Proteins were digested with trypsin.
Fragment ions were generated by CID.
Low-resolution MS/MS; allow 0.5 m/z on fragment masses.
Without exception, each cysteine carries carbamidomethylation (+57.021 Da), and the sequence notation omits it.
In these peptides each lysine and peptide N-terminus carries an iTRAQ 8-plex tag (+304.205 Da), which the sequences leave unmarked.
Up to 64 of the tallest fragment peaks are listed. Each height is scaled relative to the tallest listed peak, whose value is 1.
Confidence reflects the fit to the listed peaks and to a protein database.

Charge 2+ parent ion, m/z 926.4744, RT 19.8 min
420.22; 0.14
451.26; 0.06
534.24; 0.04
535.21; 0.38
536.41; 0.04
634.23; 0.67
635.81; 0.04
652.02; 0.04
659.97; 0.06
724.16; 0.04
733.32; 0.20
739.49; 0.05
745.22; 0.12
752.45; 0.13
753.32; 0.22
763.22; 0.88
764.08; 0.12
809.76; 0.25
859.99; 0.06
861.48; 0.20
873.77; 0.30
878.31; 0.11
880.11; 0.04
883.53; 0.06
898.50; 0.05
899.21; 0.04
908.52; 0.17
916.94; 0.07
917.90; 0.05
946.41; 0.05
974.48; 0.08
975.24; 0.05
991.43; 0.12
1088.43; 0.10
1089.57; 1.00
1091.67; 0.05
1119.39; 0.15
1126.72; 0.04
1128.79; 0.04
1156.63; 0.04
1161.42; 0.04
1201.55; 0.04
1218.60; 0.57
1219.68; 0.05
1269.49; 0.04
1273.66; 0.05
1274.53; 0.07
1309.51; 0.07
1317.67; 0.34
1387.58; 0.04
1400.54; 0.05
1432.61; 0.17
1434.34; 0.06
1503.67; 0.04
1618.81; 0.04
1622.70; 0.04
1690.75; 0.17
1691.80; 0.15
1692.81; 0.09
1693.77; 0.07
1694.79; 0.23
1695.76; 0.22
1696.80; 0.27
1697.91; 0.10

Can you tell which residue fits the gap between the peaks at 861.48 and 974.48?
Here the gap is 113.00, a match for leucine or isoleucine (L/I) with its residue mass of 113.08.

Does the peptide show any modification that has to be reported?
No modifications to list.

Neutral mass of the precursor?
M = (m/z − 1.00728) × 2 = 1850.934 Da.

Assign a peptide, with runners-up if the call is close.
  DDVVQLDEPQFSR - confident, 99%

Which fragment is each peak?
b(1) at 420.22; b(2) at 535.21; y(5) or b(3) at 634.23; b(4) at 733.32; y(6)-18 at 745.22; y(6) at 763.22; y(6) iso1 at 764.08; b(5) at 861.48; y(7) at 878.31; a(6) at 946.41; b(6) at 974.48; y(8) at 991.43; b(7) at 1089.57; y(9) at 1119.39; y(10) at 1218.60; y(10) iso1 at 1219.68; y(11) at 1317.67; y(12) at 1432.61